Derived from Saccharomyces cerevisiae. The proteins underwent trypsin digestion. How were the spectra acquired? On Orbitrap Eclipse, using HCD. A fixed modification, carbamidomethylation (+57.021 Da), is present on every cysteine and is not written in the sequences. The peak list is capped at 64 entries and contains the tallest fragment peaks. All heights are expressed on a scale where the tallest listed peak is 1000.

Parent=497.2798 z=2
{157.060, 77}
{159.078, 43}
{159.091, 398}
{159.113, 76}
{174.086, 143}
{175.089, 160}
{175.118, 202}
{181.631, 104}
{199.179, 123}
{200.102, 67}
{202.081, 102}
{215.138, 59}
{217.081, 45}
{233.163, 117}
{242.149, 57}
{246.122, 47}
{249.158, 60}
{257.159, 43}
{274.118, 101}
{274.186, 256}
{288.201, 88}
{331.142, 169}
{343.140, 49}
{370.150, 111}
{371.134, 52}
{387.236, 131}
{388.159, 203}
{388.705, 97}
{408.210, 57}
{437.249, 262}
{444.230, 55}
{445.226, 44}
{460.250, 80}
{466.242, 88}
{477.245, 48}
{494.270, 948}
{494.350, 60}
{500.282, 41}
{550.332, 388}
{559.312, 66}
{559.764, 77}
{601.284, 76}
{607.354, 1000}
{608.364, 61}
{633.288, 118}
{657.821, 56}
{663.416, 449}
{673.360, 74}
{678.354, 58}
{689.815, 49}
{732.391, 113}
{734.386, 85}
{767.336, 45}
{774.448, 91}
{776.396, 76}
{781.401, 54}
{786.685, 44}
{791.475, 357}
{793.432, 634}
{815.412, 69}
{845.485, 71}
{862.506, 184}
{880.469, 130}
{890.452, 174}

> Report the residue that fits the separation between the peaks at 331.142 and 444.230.
The gap amounts to 113.088; the matching residue is leucine or isoleucine (L/I) at residue mass 113.084.

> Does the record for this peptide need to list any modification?
None.

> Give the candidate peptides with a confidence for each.
MAQLIYVR
Probability: 0.99

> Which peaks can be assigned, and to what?
175.118 (y1), 274.186 (y2), 437.249 (y3), 550.332 (y4), 663.416 (y5), 791.475 (y6), 862.506 (y7), 331.142 (b3), 444.230 (b4), 257.159 (y2-NH3), 774.448 (y6-NH3), 845.485 (y7-NH3), 175.089 (a2)

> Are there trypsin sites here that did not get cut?
Count: 0.

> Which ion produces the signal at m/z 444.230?
At m/z 444.230: b4, corresponding to the first 4 residues (MAQL), charge 1+.

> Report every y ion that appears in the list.
y1, y2, y3, y4, y5, y6 and y7.

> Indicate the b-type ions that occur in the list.
b3 and b4.